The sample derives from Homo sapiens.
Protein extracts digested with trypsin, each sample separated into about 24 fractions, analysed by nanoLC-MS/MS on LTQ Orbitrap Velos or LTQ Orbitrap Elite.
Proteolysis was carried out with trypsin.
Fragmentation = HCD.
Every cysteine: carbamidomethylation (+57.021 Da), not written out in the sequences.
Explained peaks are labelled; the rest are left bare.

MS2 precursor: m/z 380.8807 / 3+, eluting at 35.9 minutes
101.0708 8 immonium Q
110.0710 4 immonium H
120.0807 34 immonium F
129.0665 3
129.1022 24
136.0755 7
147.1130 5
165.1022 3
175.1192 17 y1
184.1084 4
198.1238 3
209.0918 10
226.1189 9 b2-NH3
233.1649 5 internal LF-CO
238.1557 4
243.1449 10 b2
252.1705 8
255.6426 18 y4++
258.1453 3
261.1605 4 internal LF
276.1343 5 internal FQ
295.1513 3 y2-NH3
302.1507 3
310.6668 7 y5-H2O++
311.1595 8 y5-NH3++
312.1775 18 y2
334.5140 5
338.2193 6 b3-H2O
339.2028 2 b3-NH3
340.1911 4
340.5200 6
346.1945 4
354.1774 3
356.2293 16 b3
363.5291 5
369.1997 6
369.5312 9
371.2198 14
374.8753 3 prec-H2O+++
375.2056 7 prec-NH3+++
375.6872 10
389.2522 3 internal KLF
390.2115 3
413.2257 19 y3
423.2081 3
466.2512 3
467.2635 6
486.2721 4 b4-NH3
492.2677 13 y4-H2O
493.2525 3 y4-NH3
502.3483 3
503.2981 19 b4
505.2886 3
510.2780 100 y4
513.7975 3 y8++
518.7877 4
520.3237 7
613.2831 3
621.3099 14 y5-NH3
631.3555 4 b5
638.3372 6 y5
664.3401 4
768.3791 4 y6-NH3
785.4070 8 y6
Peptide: NKLFQPTHR [very strong]
Modifications: none | Chemical formula: C51H81N17O13 | Monoisotopic mass: 1139.6200 Da | Explained intensity: 68% | Observed mass: 1139.620 Da